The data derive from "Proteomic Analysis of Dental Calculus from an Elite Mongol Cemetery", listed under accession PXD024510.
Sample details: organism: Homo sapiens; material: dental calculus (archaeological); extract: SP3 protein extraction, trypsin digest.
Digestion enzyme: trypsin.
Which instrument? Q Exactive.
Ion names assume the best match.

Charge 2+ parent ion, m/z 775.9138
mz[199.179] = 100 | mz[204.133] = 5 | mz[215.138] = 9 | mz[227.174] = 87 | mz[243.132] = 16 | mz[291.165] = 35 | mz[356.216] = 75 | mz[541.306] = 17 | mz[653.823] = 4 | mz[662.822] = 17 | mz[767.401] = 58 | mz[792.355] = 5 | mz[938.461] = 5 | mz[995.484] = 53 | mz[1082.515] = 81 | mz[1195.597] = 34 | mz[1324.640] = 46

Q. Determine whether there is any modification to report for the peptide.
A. The answer is no.

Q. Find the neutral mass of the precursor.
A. It comes to 1549.813 Da, via (m/z − 1.00728) × 2.

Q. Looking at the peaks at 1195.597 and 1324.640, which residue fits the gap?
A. The difference is 129.043, which corresponds to glutamate (E), residue mass 129.043.

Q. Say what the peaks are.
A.
- 199.179: a2
- 204.133: y2
- 215.138: internal IE-CO
- 227.174: b2
- 243.132: internal IE
- 291.165: y3
- 356.216: b3
- 541.306: y5
- 653.823: y13-H2O++
- 662.822: y13++
- 767.401: y7
- 938.461: y9
- 995.484: y10
- 1082.515: y11
- 1195.597: y12
- 1324.640: y13

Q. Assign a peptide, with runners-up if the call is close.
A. IIELSGGNPEHISGK 0.99

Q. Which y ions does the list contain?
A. y2, y3, y5, y7, y9, y10, y11, y12 and y13.

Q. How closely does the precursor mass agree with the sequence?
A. Calculated m/z 775.9123 implies an error of +2.0 ppm.

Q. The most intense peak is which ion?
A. That peak, m/z 199.179, is a2: the first 2 residues (II), charge 1+, minus CO.

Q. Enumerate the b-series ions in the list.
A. b2 and b3.